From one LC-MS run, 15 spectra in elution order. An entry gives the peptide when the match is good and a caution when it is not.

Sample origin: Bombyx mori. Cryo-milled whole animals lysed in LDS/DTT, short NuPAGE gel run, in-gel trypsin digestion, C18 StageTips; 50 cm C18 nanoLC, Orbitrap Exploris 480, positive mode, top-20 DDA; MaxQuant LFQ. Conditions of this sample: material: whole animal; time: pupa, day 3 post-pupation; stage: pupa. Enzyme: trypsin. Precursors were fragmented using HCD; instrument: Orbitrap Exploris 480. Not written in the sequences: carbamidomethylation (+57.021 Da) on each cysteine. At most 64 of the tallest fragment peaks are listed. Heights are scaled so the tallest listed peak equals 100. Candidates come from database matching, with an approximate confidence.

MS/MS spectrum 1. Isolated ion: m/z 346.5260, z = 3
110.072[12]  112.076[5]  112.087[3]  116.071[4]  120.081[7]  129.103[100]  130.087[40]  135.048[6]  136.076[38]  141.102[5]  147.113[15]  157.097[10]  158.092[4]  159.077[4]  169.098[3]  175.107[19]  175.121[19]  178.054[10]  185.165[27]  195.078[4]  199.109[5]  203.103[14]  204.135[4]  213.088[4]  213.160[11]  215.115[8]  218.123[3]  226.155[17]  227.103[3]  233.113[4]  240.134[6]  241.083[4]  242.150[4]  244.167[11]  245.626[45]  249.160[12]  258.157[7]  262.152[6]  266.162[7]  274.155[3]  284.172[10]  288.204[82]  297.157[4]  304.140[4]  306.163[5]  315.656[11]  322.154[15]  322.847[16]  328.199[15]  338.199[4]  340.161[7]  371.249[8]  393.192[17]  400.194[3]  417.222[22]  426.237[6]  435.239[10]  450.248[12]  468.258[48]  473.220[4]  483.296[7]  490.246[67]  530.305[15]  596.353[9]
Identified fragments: y1-18 at 129.10, y1-17 at 130.09, a2 at 141.10, y1 at 147.11, b2 at 169.10, y2-18 at 226.16, y5^2 at 242.15, y2 at 244.17, y9^3 at 322.85, y8-18^2 at 426.24, y8^2 at 435.24, y5 at 483.30
Peptide candidates:
1) APEEKPAAPK - 90%
Chemical formula: C46H76N12O15
Bonds covered: 5 of 9
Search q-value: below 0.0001
Neutral mass: 1036.556 Da

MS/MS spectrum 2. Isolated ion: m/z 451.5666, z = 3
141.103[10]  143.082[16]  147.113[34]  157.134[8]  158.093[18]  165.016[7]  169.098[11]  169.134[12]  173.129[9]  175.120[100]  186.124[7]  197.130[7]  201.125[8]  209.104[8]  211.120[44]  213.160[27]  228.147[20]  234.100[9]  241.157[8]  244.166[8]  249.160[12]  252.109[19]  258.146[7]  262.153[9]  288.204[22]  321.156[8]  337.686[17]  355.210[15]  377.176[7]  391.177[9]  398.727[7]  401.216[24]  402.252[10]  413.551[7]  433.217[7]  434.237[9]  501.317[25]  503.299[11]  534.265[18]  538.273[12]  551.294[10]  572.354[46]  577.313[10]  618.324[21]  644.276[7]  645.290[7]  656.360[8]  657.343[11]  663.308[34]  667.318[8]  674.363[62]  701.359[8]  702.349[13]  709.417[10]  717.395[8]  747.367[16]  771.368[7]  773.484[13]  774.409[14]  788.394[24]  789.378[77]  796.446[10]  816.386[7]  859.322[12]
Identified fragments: y1-17 at 158.09, y1 at 175.12, b3-18 at 234.10, b3 at 252.11, y2 at 288.20, y6^2 at 355.21, b8^2 at 391.18, y7^2 at 398.73, y11^3 at 413.55, y4 at 501.32, y10^2 at 551.29, y5 at 572.35, b7 at 644.28, y6 at 709.42, y7 at 796.45
Peptide candidates:
1) GGHAAYSHAVNLR - 99%
Chemical formula: C58H89N21O17
Bonds covered: 8 of 12
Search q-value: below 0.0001
Neutral mass: 1351.678 Da

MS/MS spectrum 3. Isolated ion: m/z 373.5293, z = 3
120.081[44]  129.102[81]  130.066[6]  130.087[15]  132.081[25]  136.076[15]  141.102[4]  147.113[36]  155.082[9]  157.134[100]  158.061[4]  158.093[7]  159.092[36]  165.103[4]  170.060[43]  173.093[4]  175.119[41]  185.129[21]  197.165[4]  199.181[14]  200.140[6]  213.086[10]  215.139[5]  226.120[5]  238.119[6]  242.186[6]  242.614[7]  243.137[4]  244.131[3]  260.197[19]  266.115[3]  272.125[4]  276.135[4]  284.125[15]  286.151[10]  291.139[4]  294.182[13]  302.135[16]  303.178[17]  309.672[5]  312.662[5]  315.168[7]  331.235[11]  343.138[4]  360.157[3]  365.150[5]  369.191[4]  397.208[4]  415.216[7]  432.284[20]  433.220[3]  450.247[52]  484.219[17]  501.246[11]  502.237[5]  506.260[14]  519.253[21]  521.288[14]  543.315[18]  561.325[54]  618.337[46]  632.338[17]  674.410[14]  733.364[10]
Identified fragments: immonium F at 120.08, y1-17 at 158.09, immonium W at 159.09, y1 at 175.12, b4-17^2 at 242.61, DPA internal at 284.13, y2-17 at 286.15, b5-17^2 at 291.14, y2 at 303.18, y5^2 at 309.67, AKD internal at 315.17, b3-17 at 369.19, y3-17 at 433.22, y3 at 450.25, b4-17 at 484.22, b4 at 501.25, y4 at 521.29, y5 at 618.34, y6 at 733.36
Peptide candidates:
1) WAKDPAFQR - 99%
Chemical formula: C52H75N15O13
Bonds covered: 6 of 8
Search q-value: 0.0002
Neutral mass: 1117.566 Da

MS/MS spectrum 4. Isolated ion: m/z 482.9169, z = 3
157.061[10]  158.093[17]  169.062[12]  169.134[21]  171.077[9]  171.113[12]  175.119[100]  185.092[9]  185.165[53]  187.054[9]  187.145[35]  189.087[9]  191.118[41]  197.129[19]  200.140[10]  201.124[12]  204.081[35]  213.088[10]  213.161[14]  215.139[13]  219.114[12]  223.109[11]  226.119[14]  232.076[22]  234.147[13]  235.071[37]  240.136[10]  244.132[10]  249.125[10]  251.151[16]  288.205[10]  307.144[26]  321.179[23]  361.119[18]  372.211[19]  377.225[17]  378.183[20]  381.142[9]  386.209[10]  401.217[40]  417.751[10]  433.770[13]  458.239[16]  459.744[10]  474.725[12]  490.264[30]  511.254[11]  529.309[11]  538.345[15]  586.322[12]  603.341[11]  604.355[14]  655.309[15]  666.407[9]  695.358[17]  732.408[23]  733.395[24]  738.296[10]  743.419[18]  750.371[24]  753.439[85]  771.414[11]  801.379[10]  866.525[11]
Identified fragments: a2 at 158.09, b2-17 at 169.06, y1 at 175.12, y6^2 at 386.21, y3 at 401.22, y7^2 at 459.74, b5-18 at 511.25, y4 at 529.31, y6 at 771.41
Peptide candidates:
1) QGTELFNQKPER - 90%
Chemical formula: C62H99N19O21
Bonds covered: 5 of 11
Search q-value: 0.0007
Neutral mass: 1445.729 Da

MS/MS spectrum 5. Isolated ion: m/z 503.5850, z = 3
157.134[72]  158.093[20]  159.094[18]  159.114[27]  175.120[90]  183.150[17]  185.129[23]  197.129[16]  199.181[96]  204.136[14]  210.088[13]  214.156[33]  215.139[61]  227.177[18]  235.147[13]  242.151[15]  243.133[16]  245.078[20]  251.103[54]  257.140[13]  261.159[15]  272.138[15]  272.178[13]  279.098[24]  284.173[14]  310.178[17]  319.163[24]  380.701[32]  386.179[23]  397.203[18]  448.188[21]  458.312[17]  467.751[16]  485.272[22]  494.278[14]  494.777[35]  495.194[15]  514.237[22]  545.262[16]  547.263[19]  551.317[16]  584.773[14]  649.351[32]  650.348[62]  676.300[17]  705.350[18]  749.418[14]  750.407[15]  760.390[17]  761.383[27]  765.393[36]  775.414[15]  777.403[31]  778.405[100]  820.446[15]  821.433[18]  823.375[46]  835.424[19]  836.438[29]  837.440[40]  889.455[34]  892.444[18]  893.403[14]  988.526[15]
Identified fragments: a2 at 215.14, b2 at 243.13, y2 at 310.18, y4 at 551.32, y6 at 775.41, y7 at 889.46, y8 at 988.53
Peptide candidates:
1) LEDYVNSHIQYK - 90%
Chemical formula: C68H101N17O22
Bonds covered: 6 of 11
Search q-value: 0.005
Neutral mass: 1507.733 Da

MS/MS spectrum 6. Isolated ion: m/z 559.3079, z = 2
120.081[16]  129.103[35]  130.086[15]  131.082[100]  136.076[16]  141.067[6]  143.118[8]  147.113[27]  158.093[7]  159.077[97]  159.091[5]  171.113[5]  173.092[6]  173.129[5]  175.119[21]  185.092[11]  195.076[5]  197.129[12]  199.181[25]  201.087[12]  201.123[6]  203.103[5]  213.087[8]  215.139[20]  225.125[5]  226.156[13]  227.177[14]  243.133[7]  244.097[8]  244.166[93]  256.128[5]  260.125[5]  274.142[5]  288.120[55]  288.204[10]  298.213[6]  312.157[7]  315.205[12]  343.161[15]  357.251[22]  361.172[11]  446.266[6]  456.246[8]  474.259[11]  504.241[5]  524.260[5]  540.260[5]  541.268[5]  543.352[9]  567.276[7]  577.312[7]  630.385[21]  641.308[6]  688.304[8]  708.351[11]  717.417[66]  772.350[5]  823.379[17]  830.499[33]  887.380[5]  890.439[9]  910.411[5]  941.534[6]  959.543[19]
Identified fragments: y1-18 at 129.10, y1-17 at 130.09, a2 at 131.08, b2-18 at 141.07, y1 at 147.11, b2 at 159.08, AE-28 internal at 173.09, LS-28 internal at 173.13, AE internal at 201.09, LS internal at 201.12, EL-28 internal at 215.14, EL-18 internal at 225.13, y2-18 at 226.16, EL internal at 243.13, y2 at 244.17, SSV-18 internal at 256.13, a3 at 260.13, SSV internal at 274.14, b3 at 288.12, y3 at 357.25, SSSV internal at 361.17, y5 at 543.35, y6 at 630.39, y7 at 717.42, y8 at 830.50, y9-18 at 941.53, y9 at 959.54
Peptide candidates:
1) SAELSSSVLPK - 99%
Chemical formula: C48H84N12O18
Bonds covered: 8 of 10
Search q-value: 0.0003
Neutral mass: 1116.601 Da

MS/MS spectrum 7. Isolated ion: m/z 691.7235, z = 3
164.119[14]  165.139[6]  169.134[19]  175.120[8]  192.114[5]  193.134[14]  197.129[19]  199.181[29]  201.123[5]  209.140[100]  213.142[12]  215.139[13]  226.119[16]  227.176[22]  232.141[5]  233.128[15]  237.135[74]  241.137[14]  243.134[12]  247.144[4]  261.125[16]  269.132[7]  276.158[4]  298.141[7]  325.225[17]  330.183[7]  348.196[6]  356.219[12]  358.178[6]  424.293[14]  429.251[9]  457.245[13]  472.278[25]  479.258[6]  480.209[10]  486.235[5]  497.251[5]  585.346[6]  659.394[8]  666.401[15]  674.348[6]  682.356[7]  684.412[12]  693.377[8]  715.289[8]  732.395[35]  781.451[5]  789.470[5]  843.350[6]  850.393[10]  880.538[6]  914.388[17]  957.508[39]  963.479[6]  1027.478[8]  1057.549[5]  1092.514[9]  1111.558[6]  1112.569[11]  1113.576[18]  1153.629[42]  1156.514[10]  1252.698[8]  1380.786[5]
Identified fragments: a2 at 209.14, b2 at 237.14, y2 at 276.16, PVK internal at 325.23, PYP internal at 358.18, PVKV internal at 424.29, VPYP internal at 457.25, y4 at 472.28, y8^2 at 479.26, PQPY internal at 486.24, b4 at 497.25, PYPVK internal at 585.35, PVPQPY internal at 682.36, PYPVKV internal at 684.41, b6 at 693.38, y6 at 732.40, y8 at 957.51, y10 at 1153.63, y11 at 1252.70, y12 at 1380.79
Peptide candidates:
1) HVPYPVKVPVPQPYPVEK - 99%
Chemical formula: C101H153N23O24
Bonds covered: 9 of 17
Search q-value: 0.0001
Neutral mass: 2072.149 Da

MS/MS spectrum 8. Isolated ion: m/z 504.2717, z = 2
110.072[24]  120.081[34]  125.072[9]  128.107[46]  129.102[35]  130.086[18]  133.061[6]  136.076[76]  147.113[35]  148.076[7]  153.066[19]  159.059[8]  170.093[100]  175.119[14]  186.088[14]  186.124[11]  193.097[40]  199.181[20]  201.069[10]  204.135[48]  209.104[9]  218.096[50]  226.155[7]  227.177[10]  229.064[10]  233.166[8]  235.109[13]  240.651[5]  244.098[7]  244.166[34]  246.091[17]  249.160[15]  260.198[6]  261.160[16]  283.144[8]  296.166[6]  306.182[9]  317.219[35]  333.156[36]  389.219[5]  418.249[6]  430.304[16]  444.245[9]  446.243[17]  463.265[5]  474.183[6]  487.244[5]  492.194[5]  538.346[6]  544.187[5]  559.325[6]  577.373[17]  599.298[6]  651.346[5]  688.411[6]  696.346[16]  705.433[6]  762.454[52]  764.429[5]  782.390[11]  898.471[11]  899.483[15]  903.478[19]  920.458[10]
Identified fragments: immonium F at 120.08, y1-18 at 129.10, y1-17 at 130.09, y1 at 147.11, y2-18 at 186.12, y2 at 204.14, a2 at 218.10, b2-17 at 229.06, b2 at 246.09, y3 at 317.22, GQF internal at 333.16, QFL internal at 389.22, y4 at 430.30, GQFL internal at 446.24, y5 at 577.37, y6-17 at 688.41, y6 at 705.43, y7 at 762.45
Peptide candidates:
1) NMGQFLLGK - 99%
Chemical formula: C45H74N12O12S
Bonds covered: 7 of 8
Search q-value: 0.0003
Neutral mass: 1006.529 Da

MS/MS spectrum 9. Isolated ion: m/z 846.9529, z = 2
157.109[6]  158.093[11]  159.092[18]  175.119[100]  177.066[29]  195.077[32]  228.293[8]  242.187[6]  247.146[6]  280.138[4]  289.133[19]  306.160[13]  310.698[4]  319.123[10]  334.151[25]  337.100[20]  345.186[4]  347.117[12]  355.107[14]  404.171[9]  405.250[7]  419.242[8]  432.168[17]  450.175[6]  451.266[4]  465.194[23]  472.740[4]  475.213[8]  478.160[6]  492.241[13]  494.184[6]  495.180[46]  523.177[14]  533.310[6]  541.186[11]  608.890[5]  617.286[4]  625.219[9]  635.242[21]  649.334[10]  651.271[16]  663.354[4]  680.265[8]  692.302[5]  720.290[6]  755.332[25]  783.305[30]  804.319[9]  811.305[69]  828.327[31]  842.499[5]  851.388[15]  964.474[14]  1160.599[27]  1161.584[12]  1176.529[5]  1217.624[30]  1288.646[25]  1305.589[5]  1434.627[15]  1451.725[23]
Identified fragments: y1-18 at 157.11, y1-17 at 158.09, y1 at 175.12, b2 at 242.19, b3 at 405.25, y3 at 419.24, b5 at 533.31, y5 at 649.33, y7 at 851.39, y8 at 964.47, y10 at 1160.60, y11 at 1217.62, y12 at 1288.65, y13 at 1451.73
Peptide candidates:
1) KLYAGPVLSDTEPFR - 99%
Chemical formula: C78H121N19O23
Bonds covered: 9 of 14
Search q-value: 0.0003
Neutral mass: 1691.891 Da

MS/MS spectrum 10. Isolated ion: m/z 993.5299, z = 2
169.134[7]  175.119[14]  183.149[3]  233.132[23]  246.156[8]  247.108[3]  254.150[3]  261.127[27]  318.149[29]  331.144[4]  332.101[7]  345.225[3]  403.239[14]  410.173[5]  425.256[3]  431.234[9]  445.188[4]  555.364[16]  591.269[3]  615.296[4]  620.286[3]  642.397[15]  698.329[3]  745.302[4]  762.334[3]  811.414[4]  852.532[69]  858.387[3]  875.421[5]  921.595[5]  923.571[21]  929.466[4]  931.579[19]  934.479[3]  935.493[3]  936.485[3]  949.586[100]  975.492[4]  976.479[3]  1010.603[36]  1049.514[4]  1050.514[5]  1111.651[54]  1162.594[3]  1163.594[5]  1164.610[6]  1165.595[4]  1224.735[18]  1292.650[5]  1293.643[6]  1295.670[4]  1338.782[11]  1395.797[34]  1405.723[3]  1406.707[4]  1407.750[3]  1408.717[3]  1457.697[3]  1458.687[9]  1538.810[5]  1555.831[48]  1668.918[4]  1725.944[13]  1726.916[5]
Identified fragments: y1 at 175.12, a2 at 233.13, y2 at 246.16, b3-64 at 254.15, b2 at 261.13, b3 at 318.15, GIC internal at 331.14, CGN internal at 332.10, y3 at 345.23, a4 at 403.24, b4 at 431.23, ICGN internal at 445.19, y5 at 555.36, b5 at 591.27, y6 at 642.40, b7-64 at 698.33, b7-17 at 745.30, b7 at 762.33, b8-64 at 811.41, y8 at 852.53, b8-17 at 858.39, b8 at 875.42, y9 at 923.57, y10 at 1010.60, y11 at 1111.65, y12 at 1224.74, y13 at 1338.78, y14 at 1395.80, y15-17 at 1538.81, y15 at 1555.83, y16 at 1668.92, y17 at 1725.94
Peptide candidates:
1) M(ox)IGICGNLTSAPISPLVAR - 99%
Chemical formula: C85H148N24O26S2
Bonds covered: 15 of 18
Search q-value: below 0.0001
Neutral mass: 1985.045 Da

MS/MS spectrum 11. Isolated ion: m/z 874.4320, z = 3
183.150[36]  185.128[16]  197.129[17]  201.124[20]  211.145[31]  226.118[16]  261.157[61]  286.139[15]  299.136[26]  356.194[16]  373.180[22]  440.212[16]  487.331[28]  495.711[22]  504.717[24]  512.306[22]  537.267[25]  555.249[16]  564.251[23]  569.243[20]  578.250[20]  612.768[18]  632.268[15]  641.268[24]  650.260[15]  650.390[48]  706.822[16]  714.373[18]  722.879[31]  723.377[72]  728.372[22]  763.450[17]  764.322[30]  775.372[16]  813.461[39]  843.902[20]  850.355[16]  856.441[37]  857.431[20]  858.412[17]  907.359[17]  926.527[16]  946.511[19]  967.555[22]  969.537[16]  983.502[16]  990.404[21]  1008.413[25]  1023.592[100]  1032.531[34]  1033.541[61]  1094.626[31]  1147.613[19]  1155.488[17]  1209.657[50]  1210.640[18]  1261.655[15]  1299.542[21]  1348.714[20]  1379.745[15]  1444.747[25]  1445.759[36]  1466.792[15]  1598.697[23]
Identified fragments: PL-28 internal at 183.15, PL internal at 211.15, y2 at 261.16, GLD internal at 286.14, y4 at 487.33, b9-18^2 at 495.71, b9^2 at 504.72, y8^2 at 512.31, b10-18^2 at 569.24, b10^2 at 578.25, b11-18^2 at 612.77, b12-18^2 at 641.27, y5 at 650.39, b13^2 at 706.82, b14^2 at 764.32, y6 at 813.46, b7 at 850.36, y7 at 926.53, b9-18 at 990.40, b9 at 1008.41, y8 at 1023.59, y9 at 1094.63, b10 at 1155.49, y10 at 1209.66, b12 at 1299.54, y12 at 1379.75, y13 at 1466.79, b15 at 1598.70
Peptide candidates:
1) KSCHSSYGTFSGLDAPLYYLINK - 99%
Chemical formula: C119H177N29O36S
Bonds covered: 13 of 22
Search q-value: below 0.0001
Neutral mass: 2620.274 Da

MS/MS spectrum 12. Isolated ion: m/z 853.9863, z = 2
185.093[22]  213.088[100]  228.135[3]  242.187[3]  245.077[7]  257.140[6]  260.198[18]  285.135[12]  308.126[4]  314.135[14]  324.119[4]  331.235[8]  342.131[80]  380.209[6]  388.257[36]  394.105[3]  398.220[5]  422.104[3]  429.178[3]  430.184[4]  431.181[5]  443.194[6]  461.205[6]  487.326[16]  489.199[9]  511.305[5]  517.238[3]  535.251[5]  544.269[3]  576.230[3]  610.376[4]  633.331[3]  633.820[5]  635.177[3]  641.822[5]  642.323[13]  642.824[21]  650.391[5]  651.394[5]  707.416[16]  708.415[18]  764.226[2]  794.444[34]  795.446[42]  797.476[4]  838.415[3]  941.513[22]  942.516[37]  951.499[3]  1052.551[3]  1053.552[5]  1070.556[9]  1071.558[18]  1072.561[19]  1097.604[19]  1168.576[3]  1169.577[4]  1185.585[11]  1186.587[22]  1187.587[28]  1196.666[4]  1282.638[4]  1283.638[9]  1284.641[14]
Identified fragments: y2-18 at 242.19, a2 at 257.14, y2 at 260.20, b2 at 285.14, b3-18 at 380.21, b3 at 398.22, b4 at 511.31, b5 at 610.38, y10 at 1097.60, y11 at 1196.67
Peptide candidates:
1) HFLIVPPEATWGVLK - 90%
Chemical formula: C84H127N19O19
Bonds covered: 5 of 14
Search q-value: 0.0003
Neutral mass: 1705.958 Da

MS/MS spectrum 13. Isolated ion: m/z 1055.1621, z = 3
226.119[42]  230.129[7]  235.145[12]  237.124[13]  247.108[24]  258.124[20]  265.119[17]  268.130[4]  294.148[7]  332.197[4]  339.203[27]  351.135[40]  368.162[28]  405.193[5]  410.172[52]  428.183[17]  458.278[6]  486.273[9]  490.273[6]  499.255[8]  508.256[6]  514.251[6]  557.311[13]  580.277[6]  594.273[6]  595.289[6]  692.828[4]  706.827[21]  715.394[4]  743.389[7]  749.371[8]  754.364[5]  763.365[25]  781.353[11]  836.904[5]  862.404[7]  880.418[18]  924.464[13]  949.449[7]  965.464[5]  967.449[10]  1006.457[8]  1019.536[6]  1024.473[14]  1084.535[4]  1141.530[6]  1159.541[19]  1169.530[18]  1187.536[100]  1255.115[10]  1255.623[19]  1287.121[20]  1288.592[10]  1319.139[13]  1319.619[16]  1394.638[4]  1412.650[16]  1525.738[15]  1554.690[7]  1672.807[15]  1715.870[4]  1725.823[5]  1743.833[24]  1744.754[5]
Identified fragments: a2 at 237.12, b2-18 at 247.11, b2 at 265.12, y2 at 294.15, b3-18 at 410.17, b3 at 428.18, y8-64 at 1019.54, y21-64^2 at 1287.12, y21^2 at 1319.14
Peptide candidates:
1) YTYVPTSLDMYTTCLRDPVFWM(ox)IM(ox)K - 30%
2) YTYVPTSLDM(ox)YTTCLRDPVFWMIM(ox)K - 30%
3) something unlisted - 40%
Positional isomers that this scan does not fully resolve.
Neutral mass: 3162.464 Da

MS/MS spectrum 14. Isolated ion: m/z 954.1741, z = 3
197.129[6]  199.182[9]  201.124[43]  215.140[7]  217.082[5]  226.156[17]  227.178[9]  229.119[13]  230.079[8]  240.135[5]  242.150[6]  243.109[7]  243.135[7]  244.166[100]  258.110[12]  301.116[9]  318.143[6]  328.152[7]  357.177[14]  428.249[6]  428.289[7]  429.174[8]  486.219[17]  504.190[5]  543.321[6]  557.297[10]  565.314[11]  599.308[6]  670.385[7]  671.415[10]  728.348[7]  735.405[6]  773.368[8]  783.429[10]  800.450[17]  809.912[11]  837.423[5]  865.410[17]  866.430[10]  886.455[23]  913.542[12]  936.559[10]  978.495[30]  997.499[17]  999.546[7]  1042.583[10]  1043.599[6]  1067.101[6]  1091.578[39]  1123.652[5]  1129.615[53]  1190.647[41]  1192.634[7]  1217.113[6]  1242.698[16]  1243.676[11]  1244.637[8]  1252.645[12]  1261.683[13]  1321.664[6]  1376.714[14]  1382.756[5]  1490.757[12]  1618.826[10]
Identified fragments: LL-28 internal at 199.18, a2 at 201.12, EL-28 internal at 215.14, SE internal at 217.08, y2-18 at 226.16, LL internal at 227.18, b2 at 229.12, DN internal at 230.08, IQ internal at 242.15, NQ internal at 243.11, EL internal at 243.14, y2 at 244.17, QE internal at 258.11, ADN internal at 301.12, b3 at 357.18, y4 at 428.29, ADNQ internal at 429.17, b4 at 486.22, y5 at 543.32, y10^2 at 565.31, b5 at 599.31, y6 at 671.42, b6 at 728.35, y7-17 at 783.43, y7 at 800.45, b14^2 at 809.91, b7 at 865.41, y8 at 913.54, b8 at 978.50, y9 at 1042.58, b9 at 1091.58, y10 at 1129.62, b10 at 1190.65, b21^2 at 1217.11, y11 at 1242.70, b11-18 at 1243.68, b22^2 at 1252.65, b11 at 1261.68, b12 at 1376.71, b13 at 1490.76, b14 at 1618.83
Peptide candidates:
1) DIQELEHLLVADNQISEIEKDALPK - 99%
Chemical formula: C125H206N32O44
Bonds covered: 22 of 24
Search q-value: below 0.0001
Neutral mass: 2859.500 Da

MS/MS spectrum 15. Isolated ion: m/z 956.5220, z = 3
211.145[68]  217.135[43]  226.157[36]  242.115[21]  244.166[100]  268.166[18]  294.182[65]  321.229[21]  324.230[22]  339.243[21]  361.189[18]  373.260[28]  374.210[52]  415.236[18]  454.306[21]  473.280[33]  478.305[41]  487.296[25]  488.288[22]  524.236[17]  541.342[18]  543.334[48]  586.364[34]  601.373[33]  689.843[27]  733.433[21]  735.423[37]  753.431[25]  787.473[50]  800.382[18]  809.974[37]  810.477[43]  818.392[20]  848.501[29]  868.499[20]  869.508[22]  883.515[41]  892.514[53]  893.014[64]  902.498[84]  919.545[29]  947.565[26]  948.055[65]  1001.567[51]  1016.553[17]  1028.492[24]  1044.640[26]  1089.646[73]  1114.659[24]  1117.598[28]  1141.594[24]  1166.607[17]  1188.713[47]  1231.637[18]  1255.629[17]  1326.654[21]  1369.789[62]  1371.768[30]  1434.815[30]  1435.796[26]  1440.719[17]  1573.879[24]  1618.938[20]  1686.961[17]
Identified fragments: b2 at 211.15, y2-18 at 226.16, y2 at 244.17, b3 at 324.23, y3-18 at 339.24, PLY internal at 374.21, y4 at 454.31, PLYV internal at 473.28, b4 at 487.30, y5 at 541.34, b5 at 586.36, b6 at 733.43, y7 at 735.42, y8 at 848.50, b8-18 at 869.51, y9 at 919.55, b9 at 1016.55, y11 at 1089.65, b10 at 1117.60, y22^2 at 1141.59, y12 at 1188.71, b11 at 1231.64, y17-64 at 1686.96
Peptide candidates:
1) IPLYVFGPETNM(ox)TSIVGLALGHSPIPK - 99%
Chemical formula: C133H211N31O37S
Bonds covered: 16 of 26
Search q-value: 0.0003
Neutral mass: 2866.544 Da